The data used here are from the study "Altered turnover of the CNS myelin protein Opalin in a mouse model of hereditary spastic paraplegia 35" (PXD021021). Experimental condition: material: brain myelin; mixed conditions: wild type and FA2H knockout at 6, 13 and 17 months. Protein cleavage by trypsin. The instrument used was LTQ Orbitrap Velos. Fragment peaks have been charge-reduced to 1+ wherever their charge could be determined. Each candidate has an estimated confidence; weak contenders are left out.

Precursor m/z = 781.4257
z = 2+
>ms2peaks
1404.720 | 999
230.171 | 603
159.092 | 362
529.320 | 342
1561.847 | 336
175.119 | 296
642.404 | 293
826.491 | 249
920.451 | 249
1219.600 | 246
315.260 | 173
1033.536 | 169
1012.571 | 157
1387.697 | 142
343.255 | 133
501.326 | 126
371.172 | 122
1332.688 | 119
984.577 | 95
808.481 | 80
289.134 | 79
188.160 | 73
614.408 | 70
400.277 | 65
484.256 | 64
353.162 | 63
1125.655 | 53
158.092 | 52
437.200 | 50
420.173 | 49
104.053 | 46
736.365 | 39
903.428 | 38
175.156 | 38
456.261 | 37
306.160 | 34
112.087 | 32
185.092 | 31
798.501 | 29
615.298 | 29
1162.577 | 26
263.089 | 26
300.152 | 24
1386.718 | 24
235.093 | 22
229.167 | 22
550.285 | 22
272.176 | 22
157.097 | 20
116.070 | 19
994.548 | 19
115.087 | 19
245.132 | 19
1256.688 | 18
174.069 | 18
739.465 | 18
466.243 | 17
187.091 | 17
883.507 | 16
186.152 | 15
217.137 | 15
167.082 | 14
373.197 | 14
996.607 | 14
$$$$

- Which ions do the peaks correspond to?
  y1 = 175.119, y2 = 306.160, y3 = 437.200, y4 = 550.285, y5 = 736.365, y7 = 920.451, y8 = 1033.536, y9 = 1162.577, y10 = 1219.600, b1 = 343.255, b2 = 400.277, b3 = 529.320, b4 = 642.404, b6 = 826.491, b7 = 1012.571, b8 = 1125.655, b9 = 1256.688, y1-NH3 = 158.092, y2-NH3 = 289.134, y3-NH3 = 420.173, y7-NH3 = 903.428, b6-H2O = 808.481, a1 = 315.260, a3 = 501.326, a4 = 614.408, a7 = 984.577, precursor = 1561.847, PS-CO internal = 157.097, PS-H2O internal = 167.082, PS internal = 185.092, IM-CO internal = 217.137, MM-CO internal = 235.093, IM internal = 245.132, MM internal = 263.089, PSW-H2O internal = 353.162, PSW internal = 371.172, LPSW internal = 484.256, PSWIM internal = 615.298, imm M = 104.053, imm R-NH3 = 112.087, imm W = 159.092, tag ion = 230.171

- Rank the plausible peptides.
  (+229.16)-LGELPSWIMMR (99%)

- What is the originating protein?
  ATP synthase F(0) complex subunit f, mitochondrial (Atp5mf, P56135), residues 17 to 27.